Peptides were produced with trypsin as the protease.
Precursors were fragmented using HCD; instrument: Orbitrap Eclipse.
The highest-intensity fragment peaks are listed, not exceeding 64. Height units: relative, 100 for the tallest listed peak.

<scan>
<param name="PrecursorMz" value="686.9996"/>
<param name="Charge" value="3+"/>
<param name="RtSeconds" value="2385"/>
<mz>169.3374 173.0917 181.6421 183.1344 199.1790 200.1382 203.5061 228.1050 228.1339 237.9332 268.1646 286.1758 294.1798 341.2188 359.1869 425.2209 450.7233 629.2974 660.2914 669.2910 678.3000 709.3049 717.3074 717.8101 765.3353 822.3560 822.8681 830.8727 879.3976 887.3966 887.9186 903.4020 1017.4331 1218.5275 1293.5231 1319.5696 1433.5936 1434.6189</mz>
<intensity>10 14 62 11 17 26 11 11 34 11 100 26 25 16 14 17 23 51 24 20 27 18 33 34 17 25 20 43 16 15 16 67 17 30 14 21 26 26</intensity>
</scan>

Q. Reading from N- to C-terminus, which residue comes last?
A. That is lysine (K).

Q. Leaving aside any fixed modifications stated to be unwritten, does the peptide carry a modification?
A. No modification to report.

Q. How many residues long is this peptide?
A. Residue count: 18.

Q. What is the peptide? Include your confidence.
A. ATLINLNTSNNPHDEMFK (confidence 99%)

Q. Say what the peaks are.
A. {"294.1798": "y2", "425.2209": "y3", "669.2910": "y5", "903.4020": "y7", "1218.5275": "y10", "1319.5696": "y11", "660.2914": "y11 2+", "717.3074": "y12 2+", "830.8727": "y14 2+", "173.0917": "b2", "286.1758": "b3", "765.3353": "y13-NH3 2+", "822.3560": "y14-NH3 2+", "268.1646": "b3-H2O", "200.1382": "internal IN-CO", "228.1339": "internal IN", "341.2188": "internal LIN", "717.8101": "y12 2+ isotope"}

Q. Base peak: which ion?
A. The signal at m/z 268.1646 is annotated b3-H2O: the first 3 residues (ATL), charge 1+ after loss of water.

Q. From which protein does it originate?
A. Ferric reductase transmembrane component 6 (FRE6, Q12473), residues 444 to 461.

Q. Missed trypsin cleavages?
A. None were missed.